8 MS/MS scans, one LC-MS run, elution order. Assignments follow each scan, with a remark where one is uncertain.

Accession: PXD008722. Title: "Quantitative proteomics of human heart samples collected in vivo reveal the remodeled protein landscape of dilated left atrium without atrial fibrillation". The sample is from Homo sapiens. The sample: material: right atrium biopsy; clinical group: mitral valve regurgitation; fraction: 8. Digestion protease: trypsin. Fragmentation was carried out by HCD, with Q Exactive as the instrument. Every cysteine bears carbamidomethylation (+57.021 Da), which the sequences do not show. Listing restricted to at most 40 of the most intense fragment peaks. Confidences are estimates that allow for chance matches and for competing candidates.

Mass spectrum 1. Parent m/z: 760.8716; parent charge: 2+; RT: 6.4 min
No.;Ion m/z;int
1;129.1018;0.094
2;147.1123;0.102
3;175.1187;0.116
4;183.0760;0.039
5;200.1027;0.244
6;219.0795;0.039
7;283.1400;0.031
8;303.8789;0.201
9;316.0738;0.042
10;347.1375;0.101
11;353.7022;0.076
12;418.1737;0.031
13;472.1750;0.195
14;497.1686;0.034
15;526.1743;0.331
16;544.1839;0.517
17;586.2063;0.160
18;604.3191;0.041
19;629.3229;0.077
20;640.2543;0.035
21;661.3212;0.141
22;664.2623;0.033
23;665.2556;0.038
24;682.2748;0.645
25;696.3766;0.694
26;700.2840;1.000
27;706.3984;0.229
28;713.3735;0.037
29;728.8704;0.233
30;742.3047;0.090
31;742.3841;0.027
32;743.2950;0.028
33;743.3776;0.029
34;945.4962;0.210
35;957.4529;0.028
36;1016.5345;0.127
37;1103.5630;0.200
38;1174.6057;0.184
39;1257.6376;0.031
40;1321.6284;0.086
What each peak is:
- y1 +K, 147.11
- y9, 945.50
- y10 +A, 1016.53
- y11 +S, 1103.56
- y12 +A, 1174.61
- y13 +M(ox), 1321.63
- y13 2+, 661.32
- b2 +AQ, 200.10
- b3 +M(ox), 347.14
- b4 +A, 418.17
- y1-H2O, 129.10
- y13-CH4SO, 1257.64
- y13-CH4SO 2+, 629.32
- b2-NH3, 183.08
- b3-CH4SO, 283.14
- p-CH4SO 2+, 728.87
Call: AQM(ox)ASAGQGKEEAVK - good, 90%
Calculated monoisotopic mass: 1519.7301 Da | Protein match: Myosin-14 (MYH14, Q7Z406)

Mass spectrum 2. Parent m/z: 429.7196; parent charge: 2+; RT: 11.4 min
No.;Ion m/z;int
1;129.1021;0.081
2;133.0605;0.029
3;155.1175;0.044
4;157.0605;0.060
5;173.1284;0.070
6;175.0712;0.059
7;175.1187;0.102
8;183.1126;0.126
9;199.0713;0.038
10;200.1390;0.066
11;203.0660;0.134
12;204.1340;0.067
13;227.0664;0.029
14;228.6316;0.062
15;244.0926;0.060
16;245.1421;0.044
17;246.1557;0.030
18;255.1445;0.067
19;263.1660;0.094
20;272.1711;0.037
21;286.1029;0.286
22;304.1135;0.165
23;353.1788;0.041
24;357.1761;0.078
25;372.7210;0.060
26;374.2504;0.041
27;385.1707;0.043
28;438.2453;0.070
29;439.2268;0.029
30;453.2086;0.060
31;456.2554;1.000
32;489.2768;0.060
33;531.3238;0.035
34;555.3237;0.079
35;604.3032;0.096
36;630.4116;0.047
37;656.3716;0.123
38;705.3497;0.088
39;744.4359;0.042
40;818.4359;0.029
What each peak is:
- y1 +R, 175.12
- y2 +P, 272.17
- y4 +PS, 456.26
- y4 2+, 228.63
- y5 +V, 555.32
- y6 +T, 656.37
- b2 +SD, 203.07
- b3 +T, 304.11
- y2-NH3, 255.14
- y4-H2O, 438.25
- y4-NH3, 439.23
- b3-H2O, 286.10
- b4-H2O, 385.17
- a2, 175.07
Call: SDTVPSPR - firm, 99%
Calculated monoisotopic mass: 857.4243 Da | Protein match: Fibronectin (FN1, P02751)

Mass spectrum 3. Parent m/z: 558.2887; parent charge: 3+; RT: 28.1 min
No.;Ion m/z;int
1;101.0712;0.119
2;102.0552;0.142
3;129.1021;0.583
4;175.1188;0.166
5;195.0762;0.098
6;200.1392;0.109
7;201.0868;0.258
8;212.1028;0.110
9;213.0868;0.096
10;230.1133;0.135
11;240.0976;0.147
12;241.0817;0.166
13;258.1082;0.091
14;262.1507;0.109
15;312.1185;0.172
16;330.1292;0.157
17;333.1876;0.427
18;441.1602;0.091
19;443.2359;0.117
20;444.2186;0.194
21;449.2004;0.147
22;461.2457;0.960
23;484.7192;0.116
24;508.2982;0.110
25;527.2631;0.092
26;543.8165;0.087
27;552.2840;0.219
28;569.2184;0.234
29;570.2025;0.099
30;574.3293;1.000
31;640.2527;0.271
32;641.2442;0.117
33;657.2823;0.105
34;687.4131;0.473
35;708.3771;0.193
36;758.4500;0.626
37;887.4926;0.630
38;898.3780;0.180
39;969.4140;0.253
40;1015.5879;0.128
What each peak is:
- y1 +R, 175.12
- y2 +S, 262.15
- y3 +A, 333.19
- y4 +Q, 461.25
- y5 +L, 574.33
- y6 +L, 687.41
- y7 +A, 758.45
- y8 +E, 887.49
- y9 +K, 1015.59
- y9 2+, 508.30
- y10 2+ +A, 543.82
- y13 2+ +AEE, 708.38
- b2 +QE, 258.11
- y4-H2O, 443.24
- y4-NH3, 444.22
- b2-H2O, 240.10
- b2-NH3, 241.08
- b3-NH3, 312.12
- b4-NH3, 441.16
- b5-H2O, 569.22
- b5-NH3, 570.20
- b6-H2O, 640.25
- b6-NH3, 641.24
- b8-NH3, 898.38
- b8-H2O 2+, 449.20
- b9-NH3, 969.41
- b9-H2O 2+, 484.72
- a1, 101.07
- a2, 230.11
- p-H2O 3+, 552.28
- internal AK, 200.14
- internal EA, 201.09
- internal EAE, 330.13
- E immonium, 102.06
Call: QEAEEAKEALLQASR - firm, 99%
Calculated monoisotopic mass: 1671.8428 Da | Protein match: Moesin (MSN, P26038)

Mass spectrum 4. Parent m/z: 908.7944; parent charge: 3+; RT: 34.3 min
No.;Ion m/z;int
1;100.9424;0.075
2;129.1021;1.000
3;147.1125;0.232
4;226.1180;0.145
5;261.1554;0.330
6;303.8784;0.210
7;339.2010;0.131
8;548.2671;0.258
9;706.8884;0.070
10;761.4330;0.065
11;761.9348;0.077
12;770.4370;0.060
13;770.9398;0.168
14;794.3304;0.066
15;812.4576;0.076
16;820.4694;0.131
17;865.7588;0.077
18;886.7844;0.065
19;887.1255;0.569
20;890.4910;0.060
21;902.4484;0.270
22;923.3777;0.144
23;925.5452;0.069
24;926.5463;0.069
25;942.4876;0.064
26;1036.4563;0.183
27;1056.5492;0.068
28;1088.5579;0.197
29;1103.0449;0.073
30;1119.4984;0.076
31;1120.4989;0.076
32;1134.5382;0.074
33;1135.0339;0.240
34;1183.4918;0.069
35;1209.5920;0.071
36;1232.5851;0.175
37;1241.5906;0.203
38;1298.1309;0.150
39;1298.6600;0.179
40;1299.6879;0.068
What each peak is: none
Call: unassigned

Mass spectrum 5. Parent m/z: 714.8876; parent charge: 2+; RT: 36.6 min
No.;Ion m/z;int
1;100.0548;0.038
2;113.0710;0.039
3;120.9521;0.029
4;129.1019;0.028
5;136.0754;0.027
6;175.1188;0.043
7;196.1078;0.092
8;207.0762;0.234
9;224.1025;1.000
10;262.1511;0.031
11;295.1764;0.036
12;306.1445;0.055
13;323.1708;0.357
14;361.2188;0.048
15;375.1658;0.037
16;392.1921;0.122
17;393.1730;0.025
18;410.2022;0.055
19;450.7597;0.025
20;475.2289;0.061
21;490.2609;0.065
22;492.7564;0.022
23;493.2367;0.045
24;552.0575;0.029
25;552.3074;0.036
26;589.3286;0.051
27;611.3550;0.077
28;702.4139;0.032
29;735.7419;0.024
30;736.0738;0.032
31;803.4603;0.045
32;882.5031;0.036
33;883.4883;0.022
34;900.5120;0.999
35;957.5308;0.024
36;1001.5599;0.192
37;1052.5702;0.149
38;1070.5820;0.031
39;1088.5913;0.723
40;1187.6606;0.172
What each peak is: none
Call: no reliable match

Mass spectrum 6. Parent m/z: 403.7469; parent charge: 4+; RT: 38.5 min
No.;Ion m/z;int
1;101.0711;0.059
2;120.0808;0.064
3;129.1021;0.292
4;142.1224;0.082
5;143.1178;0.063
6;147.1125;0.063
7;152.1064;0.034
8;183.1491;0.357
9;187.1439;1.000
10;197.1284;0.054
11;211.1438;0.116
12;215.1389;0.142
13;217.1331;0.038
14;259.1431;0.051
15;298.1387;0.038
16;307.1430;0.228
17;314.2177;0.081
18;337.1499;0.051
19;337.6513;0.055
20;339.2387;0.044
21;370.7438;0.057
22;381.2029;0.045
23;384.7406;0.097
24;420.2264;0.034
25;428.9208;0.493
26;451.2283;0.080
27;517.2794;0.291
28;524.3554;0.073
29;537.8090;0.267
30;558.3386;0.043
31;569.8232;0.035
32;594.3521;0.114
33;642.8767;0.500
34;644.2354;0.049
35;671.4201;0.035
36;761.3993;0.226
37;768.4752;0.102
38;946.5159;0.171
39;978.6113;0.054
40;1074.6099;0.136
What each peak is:
- y1 +K, 147.11
- y2 +C, 307.14
- y3 +I, 420.23
- y4 +P, 517.28
- y4 2+, 259.14
- y6 +PF, 761.40
- y6 2+, 381.20
- y8 +GK, 946.52
- y9 +K, 1074.61
- y9 2+, 537.81
- y10 2+ +I, 594.35
- y11 2+ +P, 642.88
- y11 3+, 428.92
- b2 +LT, 215.14
- y1-H2O, 129.10
- b2-H2O, 197.13
- a2, 187.14
- internal IP-CO, 183.15
- internal IP, 211.14
- internal KGK, 314.22
- internal PIK, 339.24
- internal PIKGK, 524.36
- F immonium, 120.08
Call: LTIPIKGKPFPICK - firm, 99%
Calculated monoisotopic mass: 1610.9582 Da | Protein match: Titin (TTN, Q8WZ42)

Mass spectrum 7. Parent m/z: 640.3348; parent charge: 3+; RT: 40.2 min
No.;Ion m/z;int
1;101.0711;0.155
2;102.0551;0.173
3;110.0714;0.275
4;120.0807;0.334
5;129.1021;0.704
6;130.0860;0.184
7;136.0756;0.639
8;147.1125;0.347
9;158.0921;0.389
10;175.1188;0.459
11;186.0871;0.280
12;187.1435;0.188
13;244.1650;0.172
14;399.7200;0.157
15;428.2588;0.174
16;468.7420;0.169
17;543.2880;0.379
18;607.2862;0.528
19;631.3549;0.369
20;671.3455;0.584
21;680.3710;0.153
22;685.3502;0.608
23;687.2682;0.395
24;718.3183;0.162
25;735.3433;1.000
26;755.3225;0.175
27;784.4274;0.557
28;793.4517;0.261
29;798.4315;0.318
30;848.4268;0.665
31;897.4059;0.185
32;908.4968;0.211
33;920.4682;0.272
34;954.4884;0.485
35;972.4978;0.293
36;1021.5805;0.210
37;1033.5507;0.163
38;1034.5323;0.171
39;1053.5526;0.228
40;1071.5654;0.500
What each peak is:
- y1 +R, 175.12
- y5, 607.29
- y6 +Q, 735.34
- y7 +I, 848.43
- y9 +SV, 1034.53
- b6, 685.35
- b7 +L, 798.43
- b7 2+, 399.72
- b9 +SS, 972.50
- b10 +V, 1071.57
- y1-NH3, 158.09
- y4-CH4SO, 428.26
- y5-CH4SO, 543.29
- y6-CH4SO, 671.35
- y6-NH3, 718.32
- y7-CH4SO, 784.43
- b9-H2O, 954.49
- b10-H2O, 1053.55
- Q immonium, 101.07
- E immonium, 102.06
Call: KLADEQLSSVIQDM(ox)AVR - firm, 99%
Calculated monoisotopic mass: 1917.9830 Da | Protein match: sn-1-specific diacylglycerol lipase ABHD11 (ABHD11, Q8NFV4)

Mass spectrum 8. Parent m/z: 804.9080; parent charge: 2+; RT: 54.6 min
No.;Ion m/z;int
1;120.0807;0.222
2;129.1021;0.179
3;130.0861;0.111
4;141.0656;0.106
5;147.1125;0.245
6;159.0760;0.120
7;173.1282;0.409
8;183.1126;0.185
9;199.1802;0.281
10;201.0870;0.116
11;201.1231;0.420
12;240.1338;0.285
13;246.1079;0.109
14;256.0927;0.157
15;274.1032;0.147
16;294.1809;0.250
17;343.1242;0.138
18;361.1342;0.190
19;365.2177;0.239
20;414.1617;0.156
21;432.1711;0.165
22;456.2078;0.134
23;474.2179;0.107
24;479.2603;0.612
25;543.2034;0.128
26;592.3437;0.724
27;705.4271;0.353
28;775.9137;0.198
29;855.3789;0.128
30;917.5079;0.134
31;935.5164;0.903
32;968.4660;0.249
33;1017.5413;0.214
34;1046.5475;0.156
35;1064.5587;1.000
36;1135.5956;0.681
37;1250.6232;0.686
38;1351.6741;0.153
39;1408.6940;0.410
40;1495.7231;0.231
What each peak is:
- y1 +K, 147.11
- y2 +F, 294.18
- y3 +A, 365.22
- y4 +N, 479.26
- y5 +L, 592.34
- y6 +I, 705.43
- y8 +ET, 935.52
- y9 +E, 1064.56
- y10 +A, 1135.60
- y11 +D, 1250.62
- y12 +T, 1351.67
- y13 +G, 1408.69
- y14 +S, 1495.72
- b2 +LS, 201.12
- b5 +GTD, 474.22
- y1-H2O, 129.10
- y1-NH3, 130.09
- y8-H2O, 917.51
- y9-H2O, 1046.55
- b2-H2O, 183.11
- b3-H2O, 240.13
- b5-H2O, 456.21
- a2, 173.13
- internal GT-H2O, 141.07
- internal GT, 159.08
- internal AE, 201.09
- internal SGT, 246.11
- internal GTD-H2O, 256.09
- internal GTD, 274.10
- internal SGTD, 361.13
- F immonium, 120.08
Call: LSGTDAEETILNAFK - firm, 99%
Calculated monoisotopic mass: 1607.8043 Da | Protein match: Myosin light chain 5 (MYL5, Q02045)